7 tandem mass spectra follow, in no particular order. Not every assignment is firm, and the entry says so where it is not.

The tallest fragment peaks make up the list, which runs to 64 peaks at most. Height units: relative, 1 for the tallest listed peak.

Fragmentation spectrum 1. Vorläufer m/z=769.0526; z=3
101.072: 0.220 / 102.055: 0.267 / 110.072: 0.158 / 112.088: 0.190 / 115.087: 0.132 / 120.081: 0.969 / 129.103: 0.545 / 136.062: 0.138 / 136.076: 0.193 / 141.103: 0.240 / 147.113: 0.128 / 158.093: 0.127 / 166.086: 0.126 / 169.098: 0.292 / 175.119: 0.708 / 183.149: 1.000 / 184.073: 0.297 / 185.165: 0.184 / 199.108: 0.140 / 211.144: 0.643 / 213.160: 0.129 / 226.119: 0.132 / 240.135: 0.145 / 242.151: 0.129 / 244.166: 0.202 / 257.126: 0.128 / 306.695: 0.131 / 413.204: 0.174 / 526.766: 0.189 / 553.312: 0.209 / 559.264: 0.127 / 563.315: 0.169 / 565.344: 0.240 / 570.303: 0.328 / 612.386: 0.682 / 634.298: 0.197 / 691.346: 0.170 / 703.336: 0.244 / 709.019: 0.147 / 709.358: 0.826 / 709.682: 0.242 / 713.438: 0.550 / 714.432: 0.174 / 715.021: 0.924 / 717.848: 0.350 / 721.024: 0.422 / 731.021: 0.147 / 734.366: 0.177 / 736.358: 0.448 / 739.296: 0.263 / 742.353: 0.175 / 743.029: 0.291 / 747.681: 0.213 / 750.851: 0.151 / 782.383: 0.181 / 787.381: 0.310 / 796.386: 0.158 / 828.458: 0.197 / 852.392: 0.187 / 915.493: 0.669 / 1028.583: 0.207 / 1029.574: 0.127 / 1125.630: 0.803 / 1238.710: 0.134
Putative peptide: GSSS(+79.97)EAQQIVLPLSDTPIINR, very low; GSS(+79.97)SEAQQIVLPLSDTPIINR, very low; GS(+79.97)SSEAQQIVLPLSDTPIINR, very low
Organism: Neurospora crassa
Interpreted peaks for the first candidate: 1125.630 = y(10), 175.119 = y(1), 612.386 = y(5), 915.493 = y(8), 713.438 = y(6), 102.055 = E immonium, 101.072 = Q immonium, 1028.583 = y(9), 828.458 = y(7), 112.088 = R-NH3 immonium, 413.204 = int. PLSD, 563.315 = y(10)^2, 1238.710 = y(11), 306.695 = y(5)^2, 158.093 = y(1)-NH3

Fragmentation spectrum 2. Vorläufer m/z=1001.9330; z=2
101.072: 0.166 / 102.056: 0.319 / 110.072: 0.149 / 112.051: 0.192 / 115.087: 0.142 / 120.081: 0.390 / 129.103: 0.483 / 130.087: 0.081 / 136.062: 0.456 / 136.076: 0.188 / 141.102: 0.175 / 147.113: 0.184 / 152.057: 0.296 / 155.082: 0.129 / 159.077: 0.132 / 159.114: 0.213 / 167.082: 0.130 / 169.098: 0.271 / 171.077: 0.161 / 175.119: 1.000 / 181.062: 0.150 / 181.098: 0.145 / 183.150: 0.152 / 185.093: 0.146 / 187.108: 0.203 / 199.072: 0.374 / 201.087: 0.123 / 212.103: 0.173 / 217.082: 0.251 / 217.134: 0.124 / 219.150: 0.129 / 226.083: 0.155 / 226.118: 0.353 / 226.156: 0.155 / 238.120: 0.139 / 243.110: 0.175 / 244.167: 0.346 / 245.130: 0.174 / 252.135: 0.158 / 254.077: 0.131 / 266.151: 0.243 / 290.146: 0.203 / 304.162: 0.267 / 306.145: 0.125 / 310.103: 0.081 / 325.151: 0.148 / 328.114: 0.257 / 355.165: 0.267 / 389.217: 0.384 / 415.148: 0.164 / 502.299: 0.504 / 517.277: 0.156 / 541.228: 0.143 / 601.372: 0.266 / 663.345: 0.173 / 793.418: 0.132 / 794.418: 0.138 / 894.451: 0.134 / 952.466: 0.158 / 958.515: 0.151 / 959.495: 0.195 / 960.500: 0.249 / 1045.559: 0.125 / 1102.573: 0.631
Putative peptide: ESESSS(+79.97)DVGSDEIVIVDR, low; ESESS(+79.97)SDVGSDEIVIVDR, very low; ESES(+79.97)SSDVGSDEIVIVDR, very low
Organism: Neurospora crassa
Interpreted peaks for the first candidate: 175.119 = y(1), 1102.573 = y(10), 502.299 = y(4), 389.217 = y(3), 199.072 = b(2)-H2O, 102.056 = a(1), 601.372 = y(5), 328.114 = b(3)-H2O, 217.082 = b(2), 290.146 = y(2), 415.148 = b(4)-H2O, 958.515 = y(8), 1045.559 = y(9)

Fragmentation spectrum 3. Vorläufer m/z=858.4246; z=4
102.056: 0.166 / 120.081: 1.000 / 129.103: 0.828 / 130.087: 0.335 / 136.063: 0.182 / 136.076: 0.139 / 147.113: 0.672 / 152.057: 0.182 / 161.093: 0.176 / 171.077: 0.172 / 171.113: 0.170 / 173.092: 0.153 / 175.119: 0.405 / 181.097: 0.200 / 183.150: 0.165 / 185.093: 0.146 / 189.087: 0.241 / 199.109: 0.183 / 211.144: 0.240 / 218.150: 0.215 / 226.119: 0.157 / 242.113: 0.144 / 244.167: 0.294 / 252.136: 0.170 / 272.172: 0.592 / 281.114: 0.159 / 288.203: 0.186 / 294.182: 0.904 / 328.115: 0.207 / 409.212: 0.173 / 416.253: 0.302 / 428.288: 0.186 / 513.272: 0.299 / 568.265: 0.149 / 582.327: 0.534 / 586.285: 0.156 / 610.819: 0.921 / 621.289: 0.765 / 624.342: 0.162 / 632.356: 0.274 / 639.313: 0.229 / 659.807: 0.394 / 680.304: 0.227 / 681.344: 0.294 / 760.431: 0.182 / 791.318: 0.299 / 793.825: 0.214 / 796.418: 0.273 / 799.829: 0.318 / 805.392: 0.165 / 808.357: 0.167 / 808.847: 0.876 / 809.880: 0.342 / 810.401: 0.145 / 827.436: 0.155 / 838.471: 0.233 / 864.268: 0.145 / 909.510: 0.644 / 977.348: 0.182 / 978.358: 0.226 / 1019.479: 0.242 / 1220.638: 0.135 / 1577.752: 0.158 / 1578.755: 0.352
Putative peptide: IPLPSSTAAAPTTGSSTSATAIEPPTSNAAPS(+79.97)PTAK, low
Interpreted peaks: 610.819 = y(13)-H3PO4^2, 129.103 = y(1)-H2O, 147.113 = y(1), 909.510 = b(10), 582.327 = y(6)-H3PO4, 659.807 = y(13)^2, 130.087 = y(1)-NH3, 416.253 = y(4), 211.144 = b(2), 838.471 = b(9), 680.304 = y(6), 218.150 = y(2), 102.056 = E immonium, 183.150 = a(2), 1220.638 = y(13)-H3PO4

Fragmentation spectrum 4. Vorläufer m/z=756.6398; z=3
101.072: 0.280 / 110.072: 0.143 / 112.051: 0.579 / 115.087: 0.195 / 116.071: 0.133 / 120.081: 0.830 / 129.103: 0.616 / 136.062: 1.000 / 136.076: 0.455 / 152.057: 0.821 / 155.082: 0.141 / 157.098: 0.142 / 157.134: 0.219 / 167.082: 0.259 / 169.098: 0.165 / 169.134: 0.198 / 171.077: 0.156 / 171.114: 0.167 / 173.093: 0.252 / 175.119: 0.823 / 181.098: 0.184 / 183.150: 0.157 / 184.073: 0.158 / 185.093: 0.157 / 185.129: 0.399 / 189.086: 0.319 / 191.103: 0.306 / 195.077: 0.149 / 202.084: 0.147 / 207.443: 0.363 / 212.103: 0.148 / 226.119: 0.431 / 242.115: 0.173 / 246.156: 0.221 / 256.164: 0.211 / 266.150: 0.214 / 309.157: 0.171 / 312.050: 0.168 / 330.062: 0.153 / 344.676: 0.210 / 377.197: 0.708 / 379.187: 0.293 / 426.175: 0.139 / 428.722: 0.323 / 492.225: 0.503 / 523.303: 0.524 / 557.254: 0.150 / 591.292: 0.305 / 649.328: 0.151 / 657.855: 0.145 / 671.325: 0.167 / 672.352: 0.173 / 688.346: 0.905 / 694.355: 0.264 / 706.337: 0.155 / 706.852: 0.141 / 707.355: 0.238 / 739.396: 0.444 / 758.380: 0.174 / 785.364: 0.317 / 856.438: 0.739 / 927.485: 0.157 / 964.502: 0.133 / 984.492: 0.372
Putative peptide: GSSSNM(+15.99)YQGGGGSGAVS(+79.97)PVDMAR, high
Mods: oxidation on M6 and phosphorylation on S17 | Precursor mass error: -0.4 ppm | Organism: Neurospora crassa
Interpreted peaks: 688.346 = y(6), 175.119 = y(1), 856.438 = y(8)-H3PO4, 377.197 = y(3), 492.225 = y(4), 136.076 = Y immonium, 984.492 = y(10)-H3PO4, 428.722 = y(8)-H3PO4^2, 591.292 = y(5), 379.187 = y(7)-H3PO4^2, 101.072 = Q immonium, 246.156 = y(2), 344.676 = y(6)^2, 671.325 = y(6)-NH3, 184.073 = int. GGS-H2O, 202.084 = int. GGS

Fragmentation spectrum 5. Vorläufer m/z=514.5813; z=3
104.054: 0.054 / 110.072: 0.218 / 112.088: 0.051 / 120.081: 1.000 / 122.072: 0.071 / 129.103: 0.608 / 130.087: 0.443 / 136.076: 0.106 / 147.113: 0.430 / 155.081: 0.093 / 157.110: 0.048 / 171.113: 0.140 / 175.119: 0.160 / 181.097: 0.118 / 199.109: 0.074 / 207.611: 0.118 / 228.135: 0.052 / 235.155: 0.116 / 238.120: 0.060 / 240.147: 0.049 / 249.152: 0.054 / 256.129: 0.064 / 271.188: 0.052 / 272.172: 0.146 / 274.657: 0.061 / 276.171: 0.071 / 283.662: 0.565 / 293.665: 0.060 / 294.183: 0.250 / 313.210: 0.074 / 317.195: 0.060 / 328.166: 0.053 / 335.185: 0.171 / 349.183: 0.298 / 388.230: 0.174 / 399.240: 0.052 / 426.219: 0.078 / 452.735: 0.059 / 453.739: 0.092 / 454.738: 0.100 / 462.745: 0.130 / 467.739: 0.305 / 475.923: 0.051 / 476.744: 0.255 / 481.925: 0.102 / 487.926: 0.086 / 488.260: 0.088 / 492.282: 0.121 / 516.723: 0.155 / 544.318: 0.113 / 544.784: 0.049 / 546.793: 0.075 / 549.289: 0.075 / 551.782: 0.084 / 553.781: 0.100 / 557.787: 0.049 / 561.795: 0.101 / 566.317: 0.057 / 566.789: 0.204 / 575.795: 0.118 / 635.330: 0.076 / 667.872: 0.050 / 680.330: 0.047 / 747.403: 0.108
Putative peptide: RRPSS(+79.97)MPGTPTFK, low; RRPS(+79.97)SMPGTPTFK, low
Organism: Neurospora crassa
Interpreted peaks for the first candidate: 120.081 = F immonium, 129.103 = y(1)-H2O, 283.662 = b(5)-H3PO4^2, 130.087 = y(1)-NH3, 147.113 = y(1), 349.183 = b(6)-H3PO4^2, 476.744 = b(9)-H3PO4^2, 294.183 = y(2), 516.723 = b(9)-H2O^2, 171.113 = int. TP-CO, 492.282 = y(4), 575.795 = b(11)-H3PO4^2, 181.097 = int. TP-H2O, 747.403 = y(7), 481.925 = parent-H3PO4^3, 155.081 = int. PG, 426.219 = b(8)-H3PO4^2, 313.210 = b(2), 199.109 = int. TP, 276.171 = y(2)-H2O, 256.129 = int. PGT, 238.120 = int. PGT-H2O, 566.317 = b(5)-H3PO4, 249.152 = b(4)^2, 104.054 = M immonium, 112.088 = R-NH3 immonium, 240.147 = b(4)-H2O^2, 157.110 = b(2)^2

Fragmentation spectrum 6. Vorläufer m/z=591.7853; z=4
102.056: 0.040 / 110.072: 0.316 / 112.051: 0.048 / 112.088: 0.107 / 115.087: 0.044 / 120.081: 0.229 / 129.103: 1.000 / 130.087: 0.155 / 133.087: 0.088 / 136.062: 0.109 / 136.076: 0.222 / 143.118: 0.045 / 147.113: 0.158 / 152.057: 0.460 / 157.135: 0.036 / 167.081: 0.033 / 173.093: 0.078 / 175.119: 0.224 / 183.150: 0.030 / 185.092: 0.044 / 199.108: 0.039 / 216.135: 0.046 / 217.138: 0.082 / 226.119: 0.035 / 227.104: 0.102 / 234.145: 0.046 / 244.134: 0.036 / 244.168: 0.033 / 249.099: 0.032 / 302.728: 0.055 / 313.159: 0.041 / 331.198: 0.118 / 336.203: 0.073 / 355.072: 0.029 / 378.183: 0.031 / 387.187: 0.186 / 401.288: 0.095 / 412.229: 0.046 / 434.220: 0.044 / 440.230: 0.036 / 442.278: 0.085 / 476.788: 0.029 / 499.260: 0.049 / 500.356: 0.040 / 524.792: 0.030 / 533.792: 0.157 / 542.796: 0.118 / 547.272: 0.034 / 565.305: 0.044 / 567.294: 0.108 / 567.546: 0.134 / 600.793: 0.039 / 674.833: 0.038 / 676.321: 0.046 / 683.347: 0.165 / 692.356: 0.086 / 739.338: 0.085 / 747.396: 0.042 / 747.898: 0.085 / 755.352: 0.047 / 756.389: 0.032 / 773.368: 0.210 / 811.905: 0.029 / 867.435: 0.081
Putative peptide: RSS(+79.97)VSKPARDPSDKPEESPSK, low; RS(+79.97)SVSKPARDPSDKPEESPSK, low; RSSVS(+79.97)KPARDPSDKPEESPSK, very low
Organism: Neurospora crassa
Interpreted peaks for the first candidate: 129.103 = y(1)-H2O, 773.368 = y(7), 387.187 = y(7)^2, 683.347 = b(13)-H3PO4^2, 147.113 = y(1), 533.792 = b(10)-H3PO4^2, 130.087 = y(1)-NH3, 567.546 = parent-H3PO4^4 isotope, 331.198 = y(3), 567.294 = parent-H3PO4^4, 112.088 = R-NH3 immonium, 499.260 = b(5)-H3PO4, 755.352 = y(7)-H2O, 412.229 = b(4)-H3PO4, 676.321 = y(6), 216.135 = y(2)-H2O, 234.145 = y(2), 747.396 = b(14)-H3PO4^2, 313.159 = b(3)-H3PO4, 102.056 = E immonium, 600.793 = y(11)^2, 547.272 = y(5), 378.183 = y(7)-H2O^2

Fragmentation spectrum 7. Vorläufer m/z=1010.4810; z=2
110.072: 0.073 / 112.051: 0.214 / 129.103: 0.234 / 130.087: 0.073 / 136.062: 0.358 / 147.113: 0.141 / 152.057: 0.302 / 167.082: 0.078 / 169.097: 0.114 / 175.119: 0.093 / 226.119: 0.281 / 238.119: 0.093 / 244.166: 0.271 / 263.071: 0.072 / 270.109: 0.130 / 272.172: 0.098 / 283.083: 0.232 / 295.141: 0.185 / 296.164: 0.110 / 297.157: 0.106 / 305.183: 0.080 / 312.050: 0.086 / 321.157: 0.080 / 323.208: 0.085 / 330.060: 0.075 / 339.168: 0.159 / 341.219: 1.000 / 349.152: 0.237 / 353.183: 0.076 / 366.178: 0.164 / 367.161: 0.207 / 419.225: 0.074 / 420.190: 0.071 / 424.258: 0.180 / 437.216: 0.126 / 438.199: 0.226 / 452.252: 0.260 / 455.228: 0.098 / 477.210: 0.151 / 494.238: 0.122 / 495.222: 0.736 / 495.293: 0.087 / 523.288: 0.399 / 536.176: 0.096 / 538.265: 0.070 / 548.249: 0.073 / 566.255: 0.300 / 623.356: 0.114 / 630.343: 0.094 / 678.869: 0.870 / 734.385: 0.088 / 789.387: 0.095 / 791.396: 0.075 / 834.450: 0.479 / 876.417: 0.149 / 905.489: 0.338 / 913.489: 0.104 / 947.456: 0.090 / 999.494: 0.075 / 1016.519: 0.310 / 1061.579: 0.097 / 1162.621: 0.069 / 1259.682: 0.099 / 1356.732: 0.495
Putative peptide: (+42.01)-SAS(+79.97)PAGAPPTGVAPNGPQPPK, high; (+42.01)-S(+79.97)ASPAGAPPTGVAPNGPQPPK, very low
Mods: acetylation on the N-terminus and phosphorylation on S3 | Precursor mass error: +0.6 ppm | Organism: Neurospora crassa
Interpreted peaks for the first candidate: 341.219 = y(3), 678.869 = y(14)^2, 495.222 = b(6)-H3PO4, 1356.732 = y(14), 834.450 = y(8), 523.288 = int. PPTGVA, 905.489 = y(9), 566.255 = b(7)-H3PO4, 226.119 = int. PQ, 244.166 = y(2), 452.252 = y(4)-NH3, 129.103 = y(1)-H2O, 438.199 = b(5)-H3PO4, 367.161 = b(4)-H3PO4, 366.178 = int. PNGP, 147.113 = y(1), 270.109 = b(3)-H3PO4, 494.238 = int. PNGPQ, 169.097 = int. PA, 623.356 = y(6), 296.164 = int. PPT, 297.157 = int. PAGA, 1259.682 = y(13), 1061.579 = y(11), 536.176 = b(5), 630.343 = y(13)^2, 734.385 = y(16)-NH3^2, 323.208 = y(3)-H2O, 353.183 = int. PPTG, 130.087 = y(1)-NH3, 1162.621 = y(12)

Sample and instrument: The biological source of the sample is Neurospora crassa. For digestion, trypsin was used. What were the spectra measured on? Q Exactive.